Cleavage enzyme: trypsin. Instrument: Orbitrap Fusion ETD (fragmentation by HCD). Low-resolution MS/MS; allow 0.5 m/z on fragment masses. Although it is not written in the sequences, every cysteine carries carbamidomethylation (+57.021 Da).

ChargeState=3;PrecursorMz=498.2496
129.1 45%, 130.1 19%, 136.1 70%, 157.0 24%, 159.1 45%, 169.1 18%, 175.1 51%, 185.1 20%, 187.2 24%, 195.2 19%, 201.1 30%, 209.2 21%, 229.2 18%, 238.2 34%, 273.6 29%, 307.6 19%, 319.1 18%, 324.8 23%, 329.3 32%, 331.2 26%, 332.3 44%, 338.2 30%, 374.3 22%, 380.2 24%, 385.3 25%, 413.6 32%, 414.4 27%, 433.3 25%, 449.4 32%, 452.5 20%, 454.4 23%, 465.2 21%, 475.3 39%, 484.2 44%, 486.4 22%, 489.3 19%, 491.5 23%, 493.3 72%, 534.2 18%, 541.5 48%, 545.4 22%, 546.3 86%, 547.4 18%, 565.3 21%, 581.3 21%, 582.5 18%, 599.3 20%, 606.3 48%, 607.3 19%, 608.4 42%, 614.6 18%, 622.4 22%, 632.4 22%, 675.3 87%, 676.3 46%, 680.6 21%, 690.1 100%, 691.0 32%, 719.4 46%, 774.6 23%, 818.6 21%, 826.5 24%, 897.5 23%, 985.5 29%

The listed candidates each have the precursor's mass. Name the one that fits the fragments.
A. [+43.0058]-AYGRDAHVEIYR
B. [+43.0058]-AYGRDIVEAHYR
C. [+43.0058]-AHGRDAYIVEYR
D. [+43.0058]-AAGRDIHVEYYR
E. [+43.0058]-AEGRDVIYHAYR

Selected: B, [+43.0058]-AYGRDIVEAHYR. b and y ions that find a matching peak: 6 for A, 14 for B, 4 for C, 5 for D and 6 for E.

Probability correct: 0.85
Annotated peaks: 136.1 [imm Y], 175.1 [y1], 238.2 [y3²⁺], 338.2 [y2], 465.2 [b8-H2O²⁺], 475.3 [y3], 546.3 [y4], 547.4 [y4 M+1], 606.3 [b5], 607.3 [b5 M+1], 608.4 [y10²⁺], 675.3 [y5], 676.3 [y5 M+1], 690.1 [y11²⁺], 719.4 [b6], 985.5 [y8-NH3]